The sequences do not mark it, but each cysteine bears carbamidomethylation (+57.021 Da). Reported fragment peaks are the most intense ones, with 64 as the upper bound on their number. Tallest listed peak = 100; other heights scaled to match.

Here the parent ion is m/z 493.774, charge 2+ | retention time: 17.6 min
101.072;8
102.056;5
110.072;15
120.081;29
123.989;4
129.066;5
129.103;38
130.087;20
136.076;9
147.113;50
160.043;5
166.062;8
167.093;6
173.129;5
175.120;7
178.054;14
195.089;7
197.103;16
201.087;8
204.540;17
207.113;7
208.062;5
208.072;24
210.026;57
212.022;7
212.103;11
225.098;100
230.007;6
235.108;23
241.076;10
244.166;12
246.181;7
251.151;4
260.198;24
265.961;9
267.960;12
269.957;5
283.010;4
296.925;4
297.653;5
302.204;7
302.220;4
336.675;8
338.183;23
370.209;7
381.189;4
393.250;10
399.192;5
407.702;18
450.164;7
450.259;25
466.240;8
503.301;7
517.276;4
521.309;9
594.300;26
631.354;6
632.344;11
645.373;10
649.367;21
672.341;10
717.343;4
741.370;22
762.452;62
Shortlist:
- SHIQQFVK - almost certain
PTMs: none
Share of listed intensity explained: 57%
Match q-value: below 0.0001
Protein: NEDD4-binding protein 1 (N4BP1, O75113)
Protein's organism: Homo sapiens
Measured neutral mass: 985.533 Da
Fragment annotation: 101.072 imm(Q) | 110.072 imm(H) | 120.081 imm(F) | 129.103 y1-H2O | 130.087 y1-NH3 | 147.113 y1 | 197.103 a2 | 225.098 b2 | 246.181 y2 | 251.151 internal-HI | 297.653 b5²⁺ | 338.183 b3 | 370.209 internal-IQQ | 393.250 y3 | 450.259 y7²⁺ | 466.240 b4 | 503.301 y4-H2O | 517.276 internal-IQQF | 521.309 y4 | 594.300 b5 | 632.344 y5-NH3 | 649.367 y5 | 741.370 b6 | 762.452 y6

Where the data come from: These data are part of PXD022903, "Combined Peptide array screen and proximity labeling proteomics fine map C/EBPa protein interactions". This one is from Homo sapiens. The sample: strain: NB4; material: cells; extract: neutravidin pulldown of biotinylated proteins; method: BioID, label-free DDA, Q Exactive HF-X. The peptides come from proteins digested with trypsin. Fragmented using HCD.